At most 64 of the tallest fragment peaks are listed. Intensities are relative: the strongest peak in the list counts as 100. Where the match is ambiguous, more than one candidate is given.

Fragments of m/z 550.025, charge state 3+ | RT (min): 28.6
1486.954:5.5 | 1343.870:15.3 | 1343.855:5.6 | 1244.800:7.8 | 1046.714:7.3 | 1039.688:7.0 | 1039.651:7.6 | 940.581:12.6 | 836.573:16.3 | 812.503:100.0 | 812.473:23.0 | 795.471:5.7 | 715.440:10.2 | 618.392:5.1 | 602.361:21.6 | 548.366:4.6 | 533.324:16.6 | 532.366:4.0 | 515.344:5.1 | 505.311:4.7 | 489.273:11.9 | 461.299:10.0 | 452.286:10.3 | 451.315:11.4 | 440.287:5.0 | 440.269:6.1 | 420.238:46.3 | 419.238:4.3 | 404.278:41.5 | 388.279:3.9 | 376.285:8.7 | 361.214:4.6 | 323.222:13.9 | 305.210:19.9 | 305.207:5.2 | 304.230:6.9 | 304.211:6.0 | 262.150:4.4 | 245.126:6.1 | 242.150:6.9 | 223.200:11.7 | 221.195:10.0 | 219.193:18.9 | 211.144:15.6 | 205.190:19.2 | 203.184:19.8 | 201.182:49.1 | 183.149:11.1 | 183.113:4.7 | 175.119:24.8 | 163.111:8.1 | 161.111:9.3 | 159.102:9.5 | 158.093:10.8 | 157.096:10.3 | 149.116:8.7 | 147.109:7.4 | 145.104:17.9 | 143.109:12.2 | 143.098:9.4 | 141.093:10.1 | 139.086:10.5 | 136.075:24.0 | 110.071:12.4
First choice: (itraq8)-VK(itraq8)PLLQVSR
Probability correct: 99%
Alternative assignments: none in contention
Modified residues: an iTRAQ 8-plex tag on the N-terminus and an iTRAQ 8-plex tag on K2; Elemental formula: C61[13C]14H134N20[15N]2O18; Monoisotopic mass: 1647.0657 Da; Explained intensity: 37%; Bond coverage: 8 of 8; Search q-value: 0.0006; Taxon: Felis catus; Measured neutral mass: 1647.053 Da; Order not shown by the fragments: none
Matched peaks:
158.093 y1-NH3
175.119 y1
245.126 y2-NH3
262.150 y2
305.210 whole tag
361.214 y3
376.285 a1
404.278 b1
452.286 int. PLLQ
489.273 y4
515.344 b4-NH3 2+
602.361 y5
715.440 y6
795.471 y7-NH3
812.503 y7
836.573 b2
1046.714 b4
1244.800 y8

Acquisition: The sample was obtained from Felis catus. Experimental condition: time: 7 days post-infection. Digested with trypsin. Which instrument? TripleTOF 5600.